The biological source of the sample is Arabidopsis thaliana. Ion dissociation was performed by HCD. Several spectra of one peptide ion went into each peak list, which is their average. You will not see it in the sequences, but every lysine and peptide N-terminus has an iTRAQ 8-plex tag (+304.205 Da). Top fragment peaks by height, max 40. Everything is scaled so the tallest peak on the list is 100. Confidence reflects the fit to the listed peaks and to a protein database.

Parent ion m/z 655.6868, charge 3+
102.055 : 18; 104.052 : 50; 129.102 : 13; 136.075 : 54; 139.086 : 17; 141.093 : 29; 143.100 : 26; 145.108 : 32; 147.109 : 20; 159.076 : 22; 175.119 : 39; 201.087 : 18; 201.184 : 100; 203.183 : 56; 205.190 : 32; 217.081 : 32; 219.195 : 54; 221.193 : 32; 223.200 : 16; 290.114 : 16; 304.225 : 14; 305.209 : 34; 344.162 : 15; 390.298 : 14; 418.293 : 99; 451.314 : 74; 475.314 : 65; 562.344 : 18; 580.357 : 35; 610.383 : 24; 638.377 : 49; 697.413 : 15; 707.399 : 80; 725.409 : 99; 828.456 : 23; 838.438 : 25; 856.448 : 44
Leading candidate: IGYSMITDAEEK
Match probability: 99%
Modifications: only the fixed ones; Formula: C72[13C]14H141N19[15N]2O28S; Calculated mass: 1964.0386 Da; Explained intensity: 62%; Source protein: Cysteine synthase, chloroplastic/chromoplastic (OASB, P47999); Position in protein: 119-130; Protein's organism: Arabidopsis thaliana
Marked peaks:
y1+: 451.31
y2+: 580.36
b1+: 418.29
b2+: 475.31
b3+: 638.38
b4+: 725.41
b5+: 856.45
y2-H2O+: 562.34
b4-H2O+: 707.40
b5-H2O+: 838.44
a1+: 390.30
a3+: 610.38
a4+: 697.41
a5+: 828.46
internal-AE: 201.09
internal-TD: 217.08
immonium E: 102.06
immonium M: 104.05
immonium Y: 136.08
cleaved tag: 305.21